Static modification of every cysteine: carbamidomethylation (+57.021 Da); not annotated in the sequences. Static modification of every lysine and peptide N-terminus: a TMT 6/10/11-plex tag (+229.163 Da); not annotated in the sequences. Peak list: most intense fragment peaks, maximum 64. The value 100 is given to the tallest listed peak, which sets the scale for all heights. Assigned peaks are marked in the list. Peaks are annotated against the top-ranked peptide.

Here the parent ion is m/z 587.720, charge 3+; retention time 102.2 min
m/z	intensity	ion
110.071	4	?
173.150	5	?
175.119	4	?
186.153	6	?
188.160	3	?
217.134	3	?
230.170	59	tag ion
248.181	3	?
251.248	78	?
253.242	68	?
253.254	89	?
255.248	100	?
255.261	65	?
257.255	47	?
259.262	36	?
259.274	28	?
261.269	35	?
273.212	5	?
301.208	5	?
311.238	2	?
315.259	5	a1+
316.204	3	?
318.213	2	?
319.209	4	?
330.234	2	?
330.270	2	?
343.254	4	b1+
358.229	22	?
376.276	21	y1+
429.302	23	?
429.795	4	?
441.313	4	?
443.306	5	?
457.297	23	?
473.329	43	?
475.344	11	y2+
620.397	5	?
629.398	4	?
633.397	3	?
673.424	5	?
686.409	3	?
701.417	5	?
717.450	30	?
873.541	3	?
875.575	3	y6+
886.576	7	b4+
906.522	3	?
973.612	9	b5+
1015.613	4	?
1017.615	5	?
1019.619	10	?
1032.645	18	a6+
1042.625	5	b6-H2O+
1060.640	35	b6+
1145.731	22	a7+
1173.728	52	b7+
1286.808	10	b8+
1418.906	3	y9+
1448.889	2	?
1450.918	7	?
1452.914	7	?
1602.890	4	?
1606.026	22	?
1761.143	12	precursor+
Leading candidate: LKGESSILVK (probable)
Modifications: only the fixed ones
Elemental formula: C72[13C]12H148N15[15N]3O21
Share of listed intensity explained: 24%
Bonds covered: 7 of 9
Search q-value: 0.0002
From protein: Vitellogenin domain-containing protein (MGAL_10B068583, A0A8B6DJL7)
Protein positions: 1085-1094
Protein's organism: Mytilus galloprovincialis
Order not fixed by the main ion series: K2-E4

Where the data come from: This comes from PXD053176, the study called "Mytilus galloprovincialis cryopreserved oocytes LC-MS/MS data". The sample comes from Mytilus galloprovincialis. Sample details: material: oocytes; multiplexed conditions: seawater control, DMSO 1.5 M, ethylene glycol 1.5 M, each cryoprotectant with flash freezing or monitored slow freezing; fraction: 7. The protease used was trypsin. Instrument = LTQ Orbitrap Elite.